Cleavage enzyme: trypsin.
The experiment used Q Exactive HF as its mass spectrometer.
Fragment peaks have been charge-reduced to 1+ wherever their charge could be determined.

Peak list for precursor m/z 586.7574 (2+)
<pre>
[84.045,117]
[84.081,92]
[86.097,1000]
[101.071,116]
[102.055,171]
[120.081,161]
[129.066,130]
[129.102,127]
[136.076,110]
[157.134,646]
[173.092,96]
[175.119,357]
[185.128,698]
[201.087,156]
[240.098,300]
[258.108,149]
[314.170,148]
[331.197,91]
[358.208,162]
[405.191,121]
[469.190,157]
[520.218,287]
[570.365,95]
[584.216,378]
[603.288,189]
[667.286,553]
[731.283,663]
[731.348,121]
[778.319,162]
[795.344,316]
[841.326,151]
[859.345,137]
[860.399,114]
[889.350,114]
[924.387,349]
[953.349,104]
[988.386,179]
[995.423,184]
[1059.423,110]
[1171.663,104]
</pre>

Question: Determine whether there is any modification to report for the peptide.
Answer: Yep: oxidation on M7 and oxidation on M8.

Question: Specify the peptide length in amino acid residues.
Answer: Length: 9 residues.

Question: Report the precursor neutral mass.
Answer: Result 1171.500 Da; calc: (m/z − 1.00728) × 2.

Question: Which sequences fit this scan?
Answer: LAEQFDM[Oxidation]M[Oxidation]R (0.99)

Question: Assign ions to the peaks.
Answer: imm. L/I = 86.097; b2 = 185.128; y5 = 731.283; a2 = 157.134; y5-CH4SO = 667.286; y4 = 584.216; y1 = 175.119; y7-CH4SO = 924.387; y6-CH4SO = 795.344; int. EQ-H2O = 240.098; y4-CH4SO = 520.218; y8-CH4SO = 995.423; y7 = 988.386; imm. E = 102.055; imm. F = 120.081; y3 = 469.190; int. AE = 201.087; y6-H2O = 841.326; int. EQ = 258.108; b3 = 314.170; y6 = 859.345; y3-CH4SO = 405.191; imm. E-H2O = 84.045; imm. Q = 101.071; y8 = 1059.423; int. AE-CO = 173.092

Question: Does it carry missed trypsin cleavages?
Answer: No, none.

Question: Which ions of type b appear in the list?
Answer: b2 and b3.